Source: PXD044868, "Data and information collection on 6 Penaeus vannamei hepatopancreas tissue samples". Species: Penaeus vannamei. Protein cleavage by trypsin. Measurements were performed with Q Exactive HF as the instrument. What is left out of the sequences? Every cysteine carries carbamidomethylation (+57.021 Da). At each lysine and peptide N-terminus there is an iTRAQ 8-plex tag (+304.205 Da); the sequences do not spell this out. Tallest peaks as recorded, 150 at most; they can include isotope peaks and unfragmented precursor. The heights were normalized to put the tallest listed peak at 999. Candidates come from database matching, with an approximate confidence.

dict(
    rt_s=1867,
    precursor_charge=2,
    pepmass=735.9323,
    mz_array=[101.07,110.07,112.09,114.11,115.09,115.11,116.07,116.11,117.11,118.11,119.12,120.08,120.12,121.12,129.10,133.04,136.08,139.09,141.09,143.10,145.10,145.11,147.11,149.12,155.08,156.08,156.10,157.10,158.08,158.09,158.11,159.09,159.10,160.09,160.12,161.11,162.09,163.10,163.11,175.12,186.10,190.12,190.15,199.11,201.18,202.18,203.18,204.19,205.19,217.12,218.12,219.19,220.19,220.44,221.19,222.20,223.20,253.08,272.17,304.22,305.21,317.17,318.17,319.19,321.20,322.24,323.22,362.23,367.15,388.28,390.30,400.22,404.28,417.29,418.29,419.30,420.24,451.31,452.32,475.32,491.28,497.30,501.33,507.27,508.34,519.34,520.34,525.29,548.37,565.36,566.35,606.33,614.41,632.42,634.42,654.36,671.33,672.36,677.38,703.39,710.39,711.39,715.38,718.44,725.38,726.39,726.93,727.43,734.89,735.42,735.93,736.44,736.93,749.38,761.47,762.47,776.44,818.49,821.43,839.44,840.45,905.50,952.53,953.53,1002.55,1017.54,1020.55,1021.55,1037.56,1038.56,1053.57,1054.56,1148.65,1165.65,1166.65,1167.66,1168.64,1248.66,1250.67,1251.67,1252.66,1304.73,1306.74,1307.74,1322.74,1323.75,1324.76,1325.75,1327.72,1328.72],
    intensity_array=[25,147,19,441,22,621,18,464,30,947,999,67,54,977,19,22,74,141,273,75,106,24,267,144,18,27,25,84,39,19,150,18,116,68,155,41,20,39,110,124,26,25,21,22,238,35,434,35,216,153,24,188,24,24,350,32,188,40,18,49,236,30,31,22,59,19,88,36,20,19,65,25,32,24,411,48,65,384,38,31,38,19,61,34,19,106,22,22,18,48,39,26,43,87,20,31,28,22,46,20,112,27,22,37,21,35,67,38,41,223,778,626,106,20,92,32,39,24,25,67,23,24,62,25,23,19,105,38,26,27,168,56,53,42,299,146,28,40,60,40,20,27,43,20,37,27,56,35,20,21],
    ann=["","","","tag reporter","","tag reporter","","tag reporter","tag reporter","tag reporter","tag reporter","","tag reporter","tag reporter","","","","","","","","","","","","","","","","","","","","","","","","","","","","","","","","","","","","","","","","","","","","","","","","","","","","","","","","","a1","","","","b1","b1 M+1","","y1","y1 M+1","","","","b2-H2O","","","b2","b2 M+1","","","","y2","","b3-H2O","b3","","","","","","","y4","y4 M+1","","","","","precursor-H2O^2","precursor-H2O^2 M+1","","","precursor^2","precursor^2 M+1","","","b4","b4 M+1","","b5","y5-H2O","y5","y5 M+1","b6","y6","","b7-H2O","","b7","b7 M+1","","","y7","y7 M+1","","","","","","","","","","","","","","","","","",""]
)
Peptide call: LTLEGSDK (high, 99%)
Modifications: only the fixed ones
Chemical formula: C50[13C]14H111N15[15N]2O21
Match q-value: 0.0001
Source protein: Uncharacterized protein (C7M84_000986, A0A423TV32)
Location: 191-198
Taxon: Penaeus vannamei
Order taken from the database: none